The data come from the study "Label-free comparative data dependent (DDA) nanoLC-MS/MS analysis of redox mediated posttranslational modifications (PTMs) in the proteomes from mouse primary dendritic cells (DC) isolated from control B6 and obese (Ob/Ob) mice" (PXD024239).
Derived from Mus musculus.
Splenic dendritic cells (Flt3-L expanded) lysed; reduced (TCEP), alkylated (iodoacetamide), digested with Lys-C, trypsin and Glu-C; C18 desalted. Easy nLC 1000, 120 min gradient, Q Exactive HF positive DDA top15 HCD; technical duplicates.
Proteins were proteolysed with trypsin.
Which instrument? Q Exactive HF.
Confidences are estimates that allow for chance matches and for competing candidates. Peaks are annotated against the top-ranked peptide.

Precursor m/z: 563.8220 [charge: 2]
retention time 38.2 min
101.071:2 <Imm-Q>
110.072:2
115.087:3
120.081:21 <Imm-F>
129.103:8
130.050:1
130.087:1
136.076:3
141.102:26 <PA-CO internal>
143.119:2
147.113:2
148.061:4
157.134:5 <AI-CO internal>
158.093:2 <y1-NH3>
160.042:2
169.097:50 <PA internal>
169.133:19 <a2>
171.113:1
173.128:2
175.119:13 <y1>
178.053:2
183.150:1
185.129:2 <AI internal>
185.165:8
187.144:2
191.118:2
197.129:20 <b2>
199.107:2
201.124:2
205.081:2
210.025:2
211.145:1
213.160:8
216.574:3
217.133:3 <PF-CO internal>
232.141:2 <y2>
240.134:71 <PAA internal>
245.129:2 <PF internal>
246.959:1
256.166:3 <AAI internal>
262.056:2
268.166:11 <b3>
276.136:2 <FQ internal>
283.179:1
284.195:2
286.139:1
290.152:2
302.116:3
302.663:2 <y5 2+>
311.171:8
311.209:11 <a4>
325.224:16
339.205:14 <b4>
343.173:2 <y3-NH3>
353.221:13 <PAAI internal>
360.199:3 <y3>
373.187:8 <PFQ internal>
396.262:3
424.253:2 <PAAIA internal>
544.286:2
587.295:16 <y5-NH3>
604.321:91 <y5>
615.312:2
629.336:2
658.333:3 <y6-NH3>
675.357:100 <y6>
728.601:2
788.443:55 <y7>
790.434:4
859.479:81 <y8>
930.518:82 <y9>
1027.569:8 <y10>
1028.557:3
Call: VPAAIAPFQGR - 0.99
Molecular formula: C52H83N15O13
Matched intensity: 86%
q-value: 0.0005
Source protein: Splicing factor 3B subunit 3 (Sf3b3, Q921M3)
Observed mass: 1125.629 Da
Peptide ends: one end was not made by the enzyme